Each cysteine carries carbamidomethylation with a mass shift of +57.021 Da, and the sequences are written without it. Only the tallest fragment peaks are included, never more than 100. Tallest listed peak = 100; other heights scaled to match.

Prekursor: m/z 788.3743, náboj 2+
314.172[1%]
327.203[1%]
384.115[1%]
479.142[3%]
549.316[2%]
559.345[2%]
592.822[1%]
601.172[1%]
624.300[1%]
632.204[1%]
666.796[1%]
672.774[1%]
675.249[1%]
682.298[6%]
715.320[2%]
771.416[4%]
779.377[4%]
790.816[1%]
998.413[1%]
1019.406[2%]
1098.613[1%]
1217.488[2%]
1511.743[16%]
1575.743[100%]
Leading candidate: DM[Oxidation]ESPTKPDEALVK
Conf.: fairly high
Close rivals: -
Molecular formula: C66H110N16O26S
Intensity explained: 76%
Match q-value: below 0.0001
Source protein: Microtubule-associated protein 4 (MAP4, P36225)
Taxon: Bos taurus
Measured neutral mass: 1574.734 Da
Annotation: 559.35 is y5, 771.42 is y7, 549.32 is y10++, 592.82 is y11++, 479.14 is b4, 1217.49 is b11, 715.32 is b13++, 779.38 is parent-H2O++, 1575.74 is parent

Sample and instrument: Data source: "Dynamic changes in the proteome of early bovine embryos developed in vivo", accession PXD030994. Species: Bos taurus. The sample: strain: Holstein (donor dams); material: pooled embryos; setting: developed in vivo; time: blastocyst. The protease here was trypsin. The data come from timsTOF Pro.